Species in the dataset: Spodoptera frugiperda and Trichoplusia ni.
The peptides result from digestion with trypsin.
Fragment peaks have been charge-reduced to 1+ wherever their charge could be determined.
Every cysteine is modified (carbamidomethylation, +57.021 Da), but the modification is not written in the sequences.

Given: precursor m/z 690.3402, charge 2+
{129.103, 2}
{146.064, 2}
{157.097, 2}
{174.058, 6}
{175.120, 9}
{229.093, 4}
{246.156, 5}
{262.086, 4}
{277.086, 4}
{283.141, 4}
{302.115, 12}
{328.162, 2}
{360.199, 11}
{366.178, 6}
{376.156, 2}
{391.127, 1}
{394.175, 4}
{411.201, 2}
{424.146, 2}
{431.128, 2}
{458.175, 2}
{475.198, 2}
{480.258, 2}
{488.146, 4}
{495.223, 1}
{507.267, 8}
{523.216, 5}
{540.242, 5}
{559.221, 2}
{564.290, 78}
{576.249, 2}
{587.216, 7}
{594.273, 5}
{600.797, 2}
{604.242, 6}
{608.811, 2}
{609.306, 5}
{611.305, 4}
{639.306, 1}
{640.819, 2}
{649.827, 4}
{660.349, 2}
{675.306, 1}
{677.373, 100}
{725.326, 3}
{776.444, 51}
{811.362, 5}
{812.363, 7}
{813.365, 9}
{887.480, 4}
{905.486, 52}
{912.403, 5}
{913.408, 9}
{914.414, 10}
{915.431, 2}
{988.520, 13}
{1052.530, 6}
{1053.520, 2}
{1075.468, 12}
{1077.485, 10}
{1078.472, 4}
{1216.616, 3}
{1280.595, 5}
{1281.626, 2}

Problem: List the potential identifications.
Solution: VGGNM[Oxidation]EVLGFNAR
P(correct): 99%

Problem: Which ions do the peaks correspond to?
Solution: a2 = 129.10, b2 = 157.10, y1 = 175.12, internal GGN = 229.09, y2 = 246.16, internal NM[Oxidation] = 262.09, internal M[Oxidation]E = 277.09, b4 = 328.16, y3 = 360.20, internal M[Oxidation]EV = 376.16, internal NM[Oxidation]E = 391.13, b5-CH4SO = 411.20, b5-NH3 = 458.18, b5 = 475.20, y4 = 507.27, b6-CH4SO = 540.24, y5 = 564.29, a6 = 576.25, b6-NH3 = 587.22, b6 = 604.24, y6-NH3 = 660.35, y6 = 677.37, y7 = 776.44, y8-H2O = 887.48, y8 = 905.49, y9-CH4SO = 988.52, y9 = 1052.53, y12-CH4SO = 1216.62, y12 = 1280.60

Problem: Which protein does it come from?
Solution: Chromodomain-helicase-DNA-binding protein Mi-2 homolog isoform X1 (LOC118266664, A0A2H1WZF7, Spodoptera frugiperda), residues 1408 to 1420; it is shared, with other genes numbering 1.

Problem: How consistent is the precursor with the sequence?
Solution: The calculated m/z comes out at 690.3404, for an error of -0.4 ppm.

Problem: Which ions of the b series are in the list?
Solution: b2, b4, b5 and b6.

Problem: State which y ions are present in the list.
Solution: y1, y2, y3, y4, y5, y6, y7, y8, y9 and y12.